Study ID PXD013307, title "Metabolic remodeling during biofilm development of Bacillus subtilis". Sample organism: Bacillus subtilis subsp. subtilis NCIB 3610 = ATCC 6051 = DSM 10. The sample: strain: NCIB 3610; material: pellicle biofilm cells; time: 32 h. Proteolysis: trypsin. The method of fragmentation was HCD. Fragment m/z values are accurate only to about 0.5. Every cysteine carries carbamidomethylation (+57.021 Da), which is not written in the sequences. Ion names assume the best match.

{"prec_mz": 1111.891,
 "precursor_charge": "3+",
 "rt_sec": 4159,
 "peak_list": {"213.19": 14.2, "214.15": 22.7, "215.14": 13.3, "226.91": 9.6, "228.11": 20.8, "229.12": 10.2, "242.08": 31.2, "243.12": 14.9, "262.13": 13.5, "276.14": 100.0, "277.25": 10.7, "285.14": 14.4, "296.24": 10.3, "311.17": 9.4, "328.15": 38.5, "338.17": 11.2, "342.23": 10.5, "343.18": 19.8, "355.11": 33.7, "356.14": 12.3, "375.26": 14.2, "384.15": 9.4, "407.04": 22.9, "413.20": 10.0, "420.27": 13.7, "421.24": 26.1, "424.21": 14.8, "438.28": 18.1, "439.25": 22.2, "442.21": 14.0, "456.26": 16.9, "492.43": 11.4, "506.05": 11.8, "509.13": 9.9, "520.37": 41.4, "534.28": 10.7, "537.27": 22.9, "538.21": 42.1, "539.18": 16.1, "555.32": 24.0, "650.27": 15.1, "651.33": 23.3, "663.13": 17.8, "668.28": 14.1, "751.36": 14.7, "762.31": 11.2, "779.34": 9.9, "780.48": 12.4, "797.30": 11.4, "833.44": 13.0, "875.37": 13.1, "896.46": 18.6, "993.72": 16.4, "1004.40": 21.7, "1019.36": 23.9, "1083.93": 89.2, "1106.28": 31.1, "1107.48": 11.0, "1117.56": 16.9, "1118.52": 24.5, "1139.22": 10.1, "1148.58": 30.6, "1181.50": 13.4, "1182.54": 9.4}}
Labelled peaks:
276.14	y2 +TR
384.15	y6^2+
896.46	y7 +E
1181.50	y10 +VAD
538.21	y14^3+
1083.93	y19^2+
242.08	b2 +QL
355.11	b3 +L
456.26	b4 +T
555.32	b5 +V
520.37	b9^2+
338.17	b3-17
438.28	b4-18
439.25	b4-17
1117.56	b20-18^2+
214.15	a2
1182.54	y10 isotope
Interpretation: QLLTVLEIEEPELNTIMADVADEYRGDTR
Posterior probability: 90%
Other contenders: n/a
PTMs: none | Chemical formula: C143H233N37O52S | Intensity explained: 41% | Cleavages seen: 11 of 28 | Protein: Segregation and condensation protein B (scpB, P35155) | Organism: Bacillus subtilis